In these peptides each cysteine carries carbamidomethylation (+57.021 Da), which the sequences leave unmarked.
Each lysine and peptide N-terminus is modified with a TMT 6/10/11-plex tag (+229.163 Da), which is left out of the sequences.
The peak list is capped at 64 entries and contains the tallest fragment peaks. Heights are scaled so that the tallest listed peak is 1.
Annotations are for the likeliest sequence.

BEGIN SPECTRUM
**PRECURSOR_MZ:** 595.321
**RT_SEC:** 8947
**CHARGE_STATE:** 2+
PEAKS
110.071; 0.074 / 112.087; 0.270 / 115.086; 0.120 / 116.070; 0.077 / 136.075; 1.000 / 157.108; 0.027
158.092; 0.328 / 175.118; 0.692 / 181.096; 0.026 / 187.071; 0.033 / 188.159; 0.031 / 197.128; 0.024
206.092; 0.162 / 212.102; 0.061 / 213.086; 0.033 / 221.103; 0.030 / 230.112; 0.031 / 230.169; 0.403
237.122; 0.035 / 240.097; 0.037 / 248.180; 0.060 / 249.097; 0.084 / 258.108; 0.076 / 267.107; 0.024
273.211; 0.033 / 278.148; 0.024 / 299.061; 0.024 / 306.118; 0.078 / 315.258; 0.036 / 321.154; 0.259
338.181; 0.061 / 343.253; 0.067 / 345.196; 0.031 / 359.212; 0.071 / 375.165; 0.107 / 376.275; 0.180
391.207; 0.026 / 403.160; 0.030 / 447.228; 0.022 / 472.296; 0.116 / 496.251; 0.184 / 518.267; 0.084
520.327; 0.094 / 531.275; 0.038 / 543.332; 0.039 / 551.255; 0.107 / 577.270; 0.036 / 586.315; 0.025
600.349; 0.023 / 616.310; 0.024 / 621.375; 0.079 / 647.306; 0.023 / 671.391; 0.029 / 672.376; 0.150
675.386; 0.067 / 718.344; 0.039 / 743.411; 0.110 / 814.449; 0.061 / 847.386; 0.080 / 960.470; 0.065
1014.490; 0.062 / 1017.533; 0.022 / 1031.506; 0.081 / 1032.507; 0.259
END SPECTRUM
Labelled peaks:
immonium R-NH3: 112.09
y1-H2O: 157.11
y1-NH3: 158.09
y1: 175.12
cleaved tag: 230.17
a1: 315.26
b1: 343.25
y5: 447.23
b2: 472.30
y6: 518.27
b3: 543.33
parent-H2O++: 586.32
y7: 647.31
b4: 672.38
y8: 718.34
b5: 743.41
b6: 814.45
y9: 847.39
Rank 1: LEAEAAGSGR (prob. 99%)
Modifications: only the fixed ones
Calculated monoisotopic mass: 1188.6302 Da
Backbone bonds with an ion: 7 of 9
Observed mass: 1188.627 Da
Specificity: one end was not made by the enzyme
Order not shown by the fragments: G7-G9

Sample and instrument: Biological source: Chlamydomonas reinhardtii. The sample: method: TMT 6-plex, Q Exactive Plus. Digestion: trypsin. The fragmentation method was HCD.